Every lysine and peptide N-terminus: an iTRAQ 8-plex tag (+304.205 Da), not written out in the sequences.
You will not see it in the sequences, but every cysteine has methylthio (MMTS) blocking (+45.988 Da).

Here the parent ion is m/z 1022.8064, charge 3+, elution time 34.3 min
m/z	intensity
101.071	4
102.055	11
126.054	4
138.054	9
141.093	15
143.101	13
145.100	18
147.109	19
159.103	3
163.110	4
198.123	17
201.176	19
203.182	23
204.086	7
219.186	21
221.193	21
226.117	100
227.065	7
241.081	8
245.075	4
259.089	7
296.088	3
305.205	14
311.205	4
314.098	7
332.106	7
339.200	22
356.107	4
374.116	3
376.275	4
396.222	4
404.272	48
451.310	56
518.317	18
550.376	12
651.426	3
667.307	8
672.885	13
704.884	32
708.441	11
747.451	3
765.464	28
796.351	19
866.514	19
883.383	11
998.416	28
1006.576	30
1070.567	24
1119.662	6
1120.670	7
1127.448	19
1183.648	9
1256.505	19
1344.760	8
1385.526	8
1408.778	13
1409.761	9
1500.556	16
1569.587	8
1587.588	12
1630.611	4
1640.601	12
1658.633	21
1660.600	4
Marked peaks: imm Q (101.071) | imm E (102.055) | int. ESD (332.106) | int. PQI (339.200) | int. DEE-H2O (356.107) | int. DEE (374.116) | a1 (376.275) | b1 (404.272) | y1 (451.310) | b2 (518.317) | y2 (550.376) | y3 (651.426) | b3 (667.307) | y11-CH4SO++ (672.885) | y11++ (704.884) | y4 (708.441) | y5-H2O (747.451) | y5 (765.464) | b4 (796.351) | y6 (866.514) | b5 (883.383) | b6 (998.416) | y8 (1070.567) | b7 (1127.448) | y9 (1183.648) | b8 (1256.505) | y11-CH4SO (1344.760) | b9 (1385.526) | b10 (1500.556) | b11-H2O (1569.587) | b11 (1587.588) | b12-H2O (1640.601) | b12 (1658.633)
Rank 1: VNCESDEEEDSAPQIGM(+15.99)TGGTVK (0.99)
Molecular formula: C110[13C]14H204N32[15N]2O49S3 | Intensity explained: 55% | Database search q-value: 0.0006 | Measured neutral mass: 3065.397 Da | Residues whose order the peaks leave open: P13-Q14, G16-M17

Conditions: Material from Trichinella pseudospiralis was analysed. Peptides were generated by digestion with trypsin. The peptides were measured on Q Exactive.